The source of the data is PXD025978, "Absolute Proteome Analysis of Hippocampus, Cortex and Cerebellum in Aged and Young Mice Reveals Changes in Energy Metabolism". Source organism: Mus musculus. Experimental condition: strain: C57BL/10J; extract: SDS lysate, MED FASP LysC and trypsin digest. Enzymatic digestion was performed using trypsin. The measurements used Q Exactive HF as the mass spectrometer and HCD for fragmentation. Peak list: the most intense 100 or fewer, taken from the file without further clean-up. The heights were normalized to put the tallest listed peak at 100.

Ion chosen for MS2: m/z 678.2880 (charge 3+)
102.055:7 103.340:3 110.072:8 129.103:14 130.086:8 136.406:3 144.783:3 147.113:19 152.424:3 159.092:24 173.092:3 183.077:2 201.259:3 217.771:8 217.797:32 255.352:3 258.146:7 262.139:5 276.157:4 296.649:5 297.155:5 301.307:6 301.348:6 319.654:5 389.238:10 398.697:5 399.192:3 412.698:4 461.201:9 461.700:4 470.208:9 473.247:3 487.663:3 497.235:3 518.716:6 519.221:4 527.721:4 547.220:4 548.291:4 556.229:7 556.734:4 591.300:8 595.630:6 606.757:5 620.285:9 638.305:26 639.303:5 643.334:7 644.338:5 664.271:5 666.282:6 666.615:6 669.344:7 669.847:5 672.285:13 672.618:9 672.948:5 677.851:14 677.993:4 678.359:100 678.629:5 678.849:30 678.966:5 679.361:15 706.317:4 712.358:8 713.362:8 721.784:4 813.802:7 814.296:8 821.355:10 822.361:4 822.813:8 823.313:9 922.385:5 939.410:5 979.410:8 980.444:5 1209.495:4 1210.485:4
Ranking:
1. EAGRSHWDDGTN(+0.98)DSDLEK [99%]
Modified residues: deamidation on N12; Theoretical neutral mass: 2031.8406 Da; Precursor mass error: +0.8 ppm; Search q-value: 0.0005; Organism: Mus musculus; Order not fixed by the main ion series: E1-H6, S14-D15
Fragment matches:
* 102.055 = a1
* 110.072 = immonium H
* 129.103 = y1-H2O
* 130.086 = y1-NH3
* 147.113 = y1
* 159.092 = immonium W
* 173.092 = a2
* 183.077 = b2-H2O
* 258.146 = y2-H2O
* 276.157 = y2
* 319.654 = b6^2
* 389.238 = y3
* 412.698 = b7^2
* 461.201 = b8-H2O^2
* 461.700 = b8-H2O^2 M+1
* 470.208 = b8^2
* 518.716 = b9-H2O^2
* 519.221 = b9-H2O^2 M+1
* 527.721 = b9^2
* 547.220 = b10-H2O^2
* 556.229 = b10^2
* 556.734 = b10^2 M+1
* 591.300 = y5
* 606.757 = b11^2
* 620.285 = b6-H2O
* 638.305 = b6
* 639.303 = b6 M+1
* 664.271 = b12^2
* 672.285 = precursor-H2O^3
* 672.618 = precursor-H2O^3 M+1
* 672.948 = precursor-H2O^3 M+2
* 706.317 = y6
* 721.784 = b13^2
* 813.802 = b15-H2O^2
* 814.296 = b15-NH3^2
* 821.355 = y7
* 822.361 = y7 M+1
* 822.813 = b15^2
* 823.313 = b15^2 M+1
* 939.410 = b8
* 979.410 = y9
* 1209.495 = y11